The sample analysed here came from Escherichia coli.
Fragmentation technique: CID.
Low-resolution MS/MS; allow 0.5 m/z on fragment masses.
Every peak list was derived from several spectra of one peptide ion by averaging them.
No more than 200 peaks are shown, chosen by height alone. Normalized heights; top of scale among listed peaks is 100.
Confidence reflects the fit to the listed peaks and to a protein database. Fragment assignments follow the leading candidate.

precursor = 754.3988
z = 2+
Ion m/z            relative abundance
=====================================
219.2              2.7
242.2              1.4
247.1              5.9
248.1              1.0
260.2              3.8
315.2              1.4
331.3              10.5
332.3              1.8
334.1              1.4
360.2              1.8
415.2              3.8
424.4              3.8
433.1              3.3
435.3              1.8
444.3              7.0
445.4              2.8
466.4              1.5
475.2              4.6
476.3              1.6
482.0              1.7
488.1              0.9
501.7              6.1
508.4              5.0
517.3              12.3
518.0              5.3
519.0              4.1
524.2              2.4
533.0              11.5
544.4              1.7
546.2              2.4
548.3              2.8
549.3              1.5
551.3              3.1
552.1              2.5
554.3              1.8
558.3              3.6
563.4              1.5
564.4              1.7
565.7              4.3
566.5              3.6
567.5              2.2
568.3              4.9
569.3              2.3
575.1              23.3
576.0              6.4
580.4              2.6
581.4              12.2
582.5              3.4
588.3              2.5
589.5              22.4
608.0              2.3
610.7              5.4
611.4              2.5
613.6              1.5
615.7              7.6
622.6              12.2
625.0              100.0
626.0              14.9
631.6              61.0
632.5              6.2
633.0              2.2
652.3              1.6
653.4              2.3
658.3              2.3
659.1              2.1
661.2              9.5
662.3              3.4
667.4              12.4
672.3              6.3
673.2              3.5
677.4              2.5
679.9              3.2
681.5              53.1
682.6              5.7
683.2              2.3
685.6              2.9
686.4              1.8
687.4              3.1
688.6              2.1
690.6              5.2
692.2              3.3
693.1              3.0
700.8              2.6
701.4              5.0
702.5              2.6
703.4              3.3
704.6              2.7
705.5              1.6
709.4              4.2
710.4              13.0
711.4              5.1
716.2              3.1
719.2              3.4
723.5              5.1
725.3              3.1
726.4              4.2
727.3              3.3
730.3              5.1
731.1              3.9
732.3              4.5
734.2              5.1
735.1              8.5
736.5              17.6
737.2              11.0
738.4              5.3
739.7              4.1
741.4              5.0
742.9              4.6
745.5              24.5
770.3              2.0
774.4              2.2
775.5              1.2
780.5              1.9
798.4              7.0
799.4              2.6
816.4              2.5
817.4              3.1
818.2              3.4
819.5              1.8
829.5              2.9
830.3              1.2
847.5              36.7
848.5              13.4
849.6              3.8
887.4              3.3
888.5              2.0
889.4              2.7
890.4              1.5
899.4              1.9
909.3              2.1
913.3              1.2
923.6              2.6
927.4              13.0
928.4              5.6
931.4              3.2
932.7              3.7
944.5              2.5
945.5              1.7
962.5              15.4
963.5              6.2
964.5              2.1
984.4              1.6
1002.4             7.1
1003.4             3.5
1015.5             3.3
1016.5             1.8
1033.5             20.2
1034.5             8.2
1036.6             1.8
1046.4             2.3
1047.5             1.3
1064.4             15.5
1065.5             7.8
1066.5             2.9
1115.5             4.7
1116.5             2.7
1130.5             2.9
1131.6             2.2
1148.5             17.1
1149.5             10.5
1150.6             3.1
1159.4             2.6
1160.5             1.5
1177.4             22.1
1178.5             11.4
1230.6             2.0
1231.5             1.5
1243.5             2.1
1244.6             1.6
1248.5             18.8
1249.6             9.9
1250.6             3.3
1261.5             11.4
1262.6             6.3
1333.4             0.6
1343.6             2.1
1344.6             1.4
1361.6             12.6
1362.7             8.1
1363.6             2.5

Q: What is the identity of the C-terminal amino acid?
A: It is lysine (K).

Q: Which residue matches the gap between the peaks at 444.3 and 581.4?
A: A gap of 137.1 fits histidine (H), residue mass 137.1.

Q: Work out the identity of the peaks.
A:
  260.2 y(2)+
  331.3 y(3)+
  444.3 y(4)+
  581.4 y(5)+
  710.4 y(6)+
  847.5 y(7)+
  962.5 y(8)+
  1033.5 y(9)+
  517.3 y(9)++
  1148.5 y(10)+
  1261.5 y(11)+
  631.6 y(11)++
  247.1 b(2)+
  475.2 b(4)+
  546.2 b(5)+
  661.2 b(6)+
  798.4 b(7)+
  927.4 b(8)+
  1064.4 b(9)+
  1177.4 b(10)+
  589.5 b(10)++
  1248.5 b(11)+
  625.0 b(11)++
  1361.6 b(12)+
  1015.5 y(9)-H2O+
  1130.5 y(10)-H2O+
  1046.4 b(9)-H2O+
  1230.6 b(11)-H2O+
  745.5 precursor-H2O++
  445.4 y(4)+ 13C
  476.3 b(4)+ 13C
  582.5 y(5)+ 13C
  662.3 b(6)+ 13C
  711.4 y(6)+ 13C
  799.4 b(7)+ 13C
  848.5 y(7)+ 13C
  928.4 b(8)+ 13C
  963.5 y(8)+ 13C
  1034.5 y(9)+ 13C
  1047.5 b(9)-H2O+ 13C
  1065.5 b(9)+ 13C
  1131.6 y(10)-H2O+ 13C
  1149.5 y(10)+ 13C
  1178.5 b(10)+ 13C
  1231.5 b(11)-H2O+ 13C
  1249.6 b(11)+ 13C
  1262.6 y(11)+ 13C
  1362.7 b(12)+ 13C

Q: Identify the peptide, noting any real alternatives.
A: FVIDADHEHIAIK (high)

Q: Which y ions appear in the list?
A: y2, y3, y4, y5, y6, y7, y8, y9, y10 and y11.

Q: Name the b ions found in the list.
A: b2, b4, b5, b6, b7, b8, b9, b10, b11 and b12.